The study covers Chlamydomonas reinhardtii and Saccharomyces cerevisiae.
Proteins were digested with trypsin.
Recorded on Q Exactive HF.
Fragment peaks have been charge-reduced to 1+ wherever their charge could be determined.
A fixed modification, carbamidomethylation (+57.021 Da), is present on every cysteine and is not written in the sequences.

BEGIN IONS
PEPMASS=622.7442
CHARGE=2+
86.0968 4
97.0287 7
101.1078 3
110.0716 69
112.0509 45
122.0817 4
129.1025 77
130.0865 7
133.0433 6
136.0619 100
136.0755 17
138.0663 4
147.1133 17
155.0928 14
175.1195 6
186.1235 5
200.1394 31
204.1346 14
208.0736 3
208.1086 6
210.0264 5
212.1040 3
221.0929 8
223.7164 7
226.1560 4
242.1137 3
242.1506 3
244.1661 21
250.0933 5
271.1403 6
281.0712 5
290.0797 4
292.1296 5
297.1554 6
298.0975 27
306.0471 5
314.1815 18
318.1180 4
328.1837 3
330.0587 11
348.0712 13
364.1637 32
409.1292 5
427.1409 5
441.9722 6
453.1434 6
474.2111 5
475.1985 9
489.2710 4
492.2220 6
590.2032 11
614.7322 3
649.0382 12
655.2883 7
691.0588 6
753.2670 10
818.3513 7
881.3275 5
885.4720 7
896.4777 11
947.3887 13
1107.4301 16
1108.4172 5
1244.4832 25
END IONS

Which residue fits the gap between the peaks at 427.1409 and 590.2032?
Measured gap 163.0623 versus residue mass 163.0633: a match to tyrosine (Y).

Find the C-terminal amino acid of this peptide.
Lysine (K).

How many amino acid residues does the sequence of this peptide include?
9 residues in total.

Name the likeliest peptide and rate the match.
{"HCEYYQCGK": 0.99}

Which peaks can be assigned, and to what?
ion	m/z
y1-H2O	129.1025
immonium H	110.0716
y3	364.1637
b2	298.0975
prec	1244.4832
immonium Y	136.0755
y1	147.1133
y8	1107.4301
y2	204.1346
y7	947.3887
b4	590.2032
b5	753.2670
y4-NH3	475.1985
y5	655.2883
y6	818.3513
y1-NH3	130.0865
internal CEY	453.1434
y4	492.2220
immonium C(cam)	133.0433
b6	881.3275
y2-H2O	186.1235
y4-H2O	474.2111
b3	427.1409
b3-H2O	409.1292
immonium K	101.1078

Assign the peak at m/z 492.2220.
m/z 492.2220 represents y4, namely the last 4 residues (QCGK), charge 1+.

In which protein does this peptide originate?
1,3-beta-glucan synthase component FKS1 (FKS1, P38631, Saccharomyces cerevisiae), residues 1238 to 1246; number of other genes with the same peptide: 1.

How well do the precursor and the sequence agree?
With a calculated m/z of 622.7448, the error comes to -0.9 ppm.